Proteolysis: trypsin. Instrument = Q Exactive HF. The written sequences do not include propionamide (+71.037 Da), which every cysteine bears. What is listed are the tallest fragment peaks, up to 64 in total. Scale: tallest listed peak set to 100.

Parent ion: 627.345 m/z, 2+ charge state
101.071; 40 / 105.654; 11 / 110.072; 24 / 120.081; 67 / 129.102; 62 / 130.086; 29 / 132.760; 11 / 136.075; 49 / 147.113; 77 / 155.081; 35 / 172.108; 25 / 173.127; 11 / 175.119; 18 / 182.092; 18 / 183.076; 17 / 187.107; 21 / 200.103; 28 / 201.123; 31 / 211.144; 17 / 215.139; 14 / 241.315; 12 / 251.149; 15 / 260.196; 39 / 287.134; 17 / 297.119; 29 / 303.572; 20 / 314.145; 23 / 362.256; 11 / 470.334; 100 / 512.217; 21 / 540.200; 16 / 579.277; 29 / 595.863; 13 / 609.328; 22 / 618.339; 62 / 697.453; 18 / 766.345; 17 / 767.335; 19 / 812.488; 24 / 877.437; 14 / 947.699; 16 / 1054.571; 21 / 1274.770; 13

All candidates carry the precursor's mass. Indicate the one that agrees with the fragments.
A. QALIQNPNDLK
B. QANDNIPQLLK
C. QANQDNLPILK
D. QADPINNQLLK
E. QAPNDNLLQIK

Answer: C
Number of matched b and y ions: 4 for A, 5 for B, 7 for C, 4 for D and 4 for E.

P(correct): 99%
Ions assigned: 470.334 -> y4+, 147.113 -> y1+, 618.339 -> precursor-H2O++, 129.102 -> y1-H2O+, 101.071 -> a1+, 260.196 -> y2+, 130.086 -> y1-NH3+, 297.119 -> b3-NH3+, 200.103 -> b2+, 172.108 -> a2+, 812.488 -> y7+, 314.145 -> b3+, 767.335 -> b7-NH3+, 182.092 -> b2-H2O+, 697.453 -> y6+, 211.144 -> internal-LP, 766.345 -> b7-H2O+, 183.076 -> b2-NH3+, 540.200 -> b5-NH3+